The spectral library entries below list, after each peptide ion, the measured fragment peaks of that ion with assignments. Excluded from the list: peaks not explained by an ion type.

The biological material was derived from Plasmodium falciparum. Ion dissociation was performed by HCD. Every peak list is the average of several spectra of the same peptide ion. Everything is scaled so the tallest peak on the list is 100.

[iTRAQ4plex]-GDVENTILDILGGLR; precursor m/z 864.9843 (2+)
145.108  5 [tag ion]
174.134  6 [a1]
175.119  22 [y1]
201.124  5 [internal VE-CO]
202.130  8 [b1]
215.139  4 [internal TI]
228.135  4 [internal LGG]
229.118  6 [internal VE]
244.093  5 [internal EN]
317.158  100 [b2]
342.202  4 [internal ILD]
345.225  5 [y3]
385.220  6 [y4-NH3]
388.231  12 [a3]
402.246  15 [y4]
416.227  45 [b3]
498.304  5 [y5-NH3]
515.330  12 [y5]
517.273  7 [a4]
545.269  41 [b4]
628.415  61 [y6]
631.317  4 [a5]
659.312  27 [b5]
698.402  19 [y13-NH3++]
732.365  5 [a6]
742.350  14 [b6-H2O]
743.441  21 [y7]
760.360  18 [b6]
855.432  7 [b7-H2O]
855.978  11 [precursor-H2O++]
856.465  12 [precursor-NH3++]
856.530  19 [y8]
856.974  21 [precursor-NH3++ isotope]
873.445  11 [b7]
969.610  23 [y9]
986.532  6 [b8]
1070.658  20 [y10]
1101.556  15 [b9]
1167.677  6 [y11-NH3]
1184.698  26 [y11]
1295.732  5 [y12-H2O]
1296.734  5 [y12-H2O isotope]
1313.742  17 [y12]
1314.746  17 [y12 isotope]
1412.810  9 [y13]
Estimated confidence: almost certain

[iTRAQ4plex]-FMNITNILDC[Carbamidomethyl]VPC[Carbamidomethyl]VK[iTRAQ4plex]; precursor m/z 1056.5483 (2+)
133.043  1 [immonium C(cam)]
145.108  8 [tag ion]
169.133  1 [internal VP-CO]
197.129  2 [internal VP]
216.098  2 [internal TN]
228.134  2 [internal NI]
258.091  3 [internal PC[Carbamidomethyl]]
291.215  22 [y1]
292.178  8 [b1]
390.284  13 [y2]
423.220  5 [b2]
509.267  6 [a3]
537.262  43 [b3]
550.315  6 [y3]
622.352  11 [a4]
647.367  100 [y4]
650.346  22 [b4]
733.384  9 [b5-H2O]
746.436  4 [y5]
751.393  5 [b5]
847.425  4 [b6-H2O]
848.415  4 [b6-NH3]
865.436  14 [b6]
906.466  7 [y6]
950.525  2 [a7]
978.523  11 [b7]
1021.492  5 [y7]
1091.608  2 [b8]
1134.578  7 [y8]
Estimated confidence: almost certain

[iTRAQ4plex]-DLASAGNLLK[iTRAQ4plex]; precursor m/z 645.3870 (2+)
145.109  93 [tag ion]
159.076  3 [internal AS]
172.072  4 [internal GN]
243.109  5 [internal AGN]
260.137  87 [b1]
285.156  6 [internal GNL]
291.215  100 [y1]
330.142  5 [internal SAGN]
345.226  15 [a2]
356.194  4 [internal AGNL]
373.221  40 [b2]
404.300  52 [y2]
416.263  9 [a3]
444.258  47 [b3]
503.296  5 [a4]
513.280  25 [b4-H2O]
517.384  19 [y3]
531.291  19 [b4]
584.317  14 [b5-H2O]
602.328  9 [b5]
614.401  3 [y4-NH3]
631.427  10 [y4]
636.383  11 [precursor-H2O++]
636.878  13 [precursor-NH3++]
659.349  10 [b6]
671.422  2 [y5-NH3]
688.449  36 [y5]
745.397  4 [a7]
759.486  24 [y6]
773.392  25 [b7]
828.508  3 [y7-H2O]
829.499  3 [y7-NH3]
846.518  44 [y7]
886.475  14 [b8]
917.555  26 [y8]
1030.640  15 [y9]
Estimated confidence: almost certain